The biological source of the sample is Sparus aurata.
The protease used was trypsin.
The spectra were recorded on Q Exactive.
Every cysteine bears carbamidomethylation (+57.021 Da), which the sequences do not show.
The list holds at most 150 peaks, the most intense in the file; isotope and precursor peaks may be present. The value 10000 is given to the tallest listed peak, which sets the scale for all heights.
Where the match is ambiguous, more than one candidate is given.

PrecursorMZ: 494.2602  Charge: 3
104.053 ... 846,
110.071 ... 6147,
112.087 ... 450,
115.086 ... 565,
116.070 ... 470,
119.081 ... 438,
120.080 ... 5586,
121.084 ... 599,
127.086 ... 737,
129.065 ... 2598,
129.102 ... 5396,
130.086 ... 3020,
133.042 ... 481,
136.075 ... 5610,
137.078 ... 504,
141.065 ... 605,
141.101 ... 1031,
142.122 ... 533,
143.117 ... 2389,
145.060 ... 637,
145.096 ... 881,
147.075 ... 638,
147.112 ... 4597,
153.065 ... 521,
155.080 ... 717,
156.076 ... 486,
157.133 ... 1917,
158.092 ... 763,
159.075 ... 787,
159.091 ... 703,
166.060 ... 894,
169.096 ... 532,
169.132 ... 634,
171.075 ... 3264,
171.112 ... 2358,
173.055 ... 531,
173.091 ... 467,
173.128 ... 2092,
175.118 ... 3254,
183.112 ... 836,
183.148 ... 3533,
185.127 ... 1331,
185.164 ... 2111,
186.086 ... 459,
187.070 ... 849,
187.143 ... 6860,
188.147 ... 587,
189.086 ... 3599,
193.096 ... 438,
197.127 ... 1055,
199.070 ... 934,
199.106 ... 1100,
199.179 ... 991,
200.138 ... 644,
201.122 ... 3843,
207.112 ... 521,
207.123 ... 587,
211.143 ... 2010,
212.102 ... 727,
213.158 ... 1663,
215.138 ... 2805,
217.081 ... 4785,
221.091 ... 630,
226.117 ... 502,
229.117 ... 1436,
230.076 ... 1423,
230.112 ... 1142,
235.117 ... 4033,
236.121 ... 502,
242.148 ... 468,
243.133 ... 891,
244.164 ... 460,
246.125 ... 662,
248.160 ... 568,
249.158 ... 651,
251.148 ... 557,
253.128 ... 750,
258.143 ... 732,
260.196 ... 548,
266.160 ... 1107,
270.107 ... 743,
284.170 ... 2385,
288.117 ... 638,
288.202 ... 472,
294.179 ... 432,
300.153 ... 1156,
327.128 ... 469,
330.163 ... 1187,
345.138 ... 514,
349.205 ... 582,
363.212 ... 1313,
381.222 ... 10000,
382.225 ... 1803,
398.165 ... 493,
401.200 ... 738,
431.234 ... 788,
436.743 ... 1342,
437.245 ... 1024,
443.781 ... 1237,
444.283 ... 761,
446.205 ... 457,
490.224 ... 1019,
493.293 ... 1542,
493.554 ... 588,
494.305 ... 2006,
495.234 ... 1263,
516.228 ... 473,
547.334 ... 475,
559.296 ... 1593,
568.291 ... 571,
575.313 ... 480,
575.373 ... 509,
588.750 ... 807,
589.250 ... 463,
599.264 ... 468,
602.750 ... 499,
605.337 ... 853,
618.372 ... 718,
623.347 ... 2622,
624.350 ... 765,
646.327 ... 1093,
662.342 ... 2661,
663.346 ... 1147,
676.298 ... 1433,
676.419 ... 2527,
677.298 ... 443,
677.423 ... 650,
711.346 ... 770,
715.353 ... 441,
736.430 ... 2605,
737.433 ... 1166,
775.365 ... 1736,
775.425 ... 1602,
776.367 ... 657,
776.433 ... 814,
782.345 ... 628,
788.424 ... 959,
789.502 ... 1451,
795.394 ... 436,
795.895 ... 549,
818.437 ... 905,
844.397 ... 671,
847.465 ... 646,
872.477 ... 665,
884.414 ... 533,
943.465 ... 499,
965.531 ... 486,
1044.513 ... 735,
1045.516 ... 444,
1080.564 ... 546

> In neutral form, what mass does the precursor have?
M = (m/z − 1.00728) × 3 = 1479.759 Da.

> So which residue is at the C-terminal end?
The residue is lysine (K).

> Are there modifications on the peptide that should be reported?
Modifications to report: none.

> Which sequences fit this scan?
{"TDLADTQIEIPHK": 0.99}

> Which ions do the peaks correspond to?
110.071 [immonium H], 129.102 [y1-H2O], 130.086 [y1-NH3], 147.112 [y1], 189.086 [a2], 199.070 [b2-H2O], 217.081 [b2], 266.160 [y2-H2O], 270.107 [ADT-H2O internal], 284.170 [y2], 288.117 [ADT internal], 300.153 [DLA internal], 327.128 [DTQ-H2O internal], 330.163 [b3], 345.138 [DTQ internal], 363.212 [y3-H2O], 381.222 [y3], 382.225 [y3 iso1], 401.200 [b4], 516.228 [b5], 599.264 [b6-H2O], 605.337 [y5-H2O], 623.347 [y5], 624.350 [y5 iso1], 736.430 [y6], 737.433 [y6 iso1], 847.465 [y7-NH3], 965.531 [y8], 1080.564 [y9]